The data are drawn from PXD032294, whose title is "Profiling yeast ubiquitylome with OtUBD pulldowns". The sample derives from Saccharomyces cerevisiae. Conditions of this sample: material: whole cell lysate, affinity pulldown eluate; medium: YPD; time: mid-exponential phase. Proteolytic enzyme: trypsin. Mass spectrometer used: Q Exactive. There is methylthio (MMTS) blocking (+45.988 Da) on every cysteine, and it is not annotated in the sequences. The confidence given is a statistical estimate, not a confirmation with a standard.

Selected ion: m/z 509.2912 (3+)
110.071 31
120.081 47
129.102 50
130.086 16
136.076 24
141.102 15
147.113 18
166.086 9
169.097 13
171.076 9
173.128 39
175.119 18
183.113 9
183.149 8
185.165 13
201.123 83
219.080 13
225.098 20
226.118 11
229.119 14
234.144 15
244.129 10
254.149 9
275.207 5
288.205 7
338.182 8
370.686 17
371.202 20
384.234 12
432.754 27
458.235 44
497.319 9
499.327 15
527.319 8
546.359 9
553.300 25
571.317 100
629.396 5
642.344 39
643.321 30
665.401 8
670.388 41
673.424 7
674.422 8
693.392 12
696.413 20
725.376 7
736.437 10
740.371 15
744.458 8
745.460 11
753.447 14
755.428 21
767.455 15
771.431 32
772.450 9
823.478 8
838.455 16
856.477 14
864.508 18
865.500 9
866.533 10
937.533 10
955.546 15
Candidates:
  DLDKVALTVLSHSK (0.99)
PTMs: none | Precursor mass error: +0.4 ppm | Explained intensity: 43% | Bonds covered: 9 of 13 | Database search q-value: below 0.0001 | Taxon: Saccharomyces cerevisiae | Order taken from the database: D1-L2, D3-A6
Explained peaks:
110.071 31 immonium H
120.081 47 unknown
129.102 50 y1-H2O
130.086 16 y1-NH3
136.076 24 unknown
141.102 15 unknown
147.113 18 y1
166.086 9 unknown
169.097 13 unknown
171.076 9 unknown
173.128 39 unknown
175.119 18 unknown
183.113 9 unknown
183.149 8 unknown
185.165 13 unknown
201.123 83 a2
219.080 13 unknown
225.098 20 int(SH)
226.118 11 unknown
229.119 14 b2
234.144 15 y2
244.129 10 int(DK)
254.149 9 unknown
275.207 5 unknown
288.205 7 unknown
338.182 8 int(LSH)
370.686 17 unknown
371.202 20 y3
384.234 12 unknown
432.754 27 unknown
458.235 44 y4
497.319 9 unknown
499.327 15 unknown
527.319 8 unknown
546.359 9 unknown
553.300 25 b5-H2O
571.317 100 unknown
629.396 5 unknown
642.344 39 b6
643.321 30 unknown
665.401 8 unknown
670.388 41 y6
673.424 7 unknown
674.422 8 unknown
693.392 12 unknown
696.413 20 unknown
725.376 7 unknown
736.437 10 unknown
740.371 15 unknown
744.458 8 unknown
745.460 11 unknown
753.447 14 unknown
755.428 21 b7
767.455 15 unknown
771.431 32 y7
772.450 9 unknown
823.478 8 unknown
838.455 16 unknown
856.477 14 b8
864.508 18 unknown
865.500 9 unknown
866.533 10 unknown
937.533 10 b9-H2O
955.546 15 b9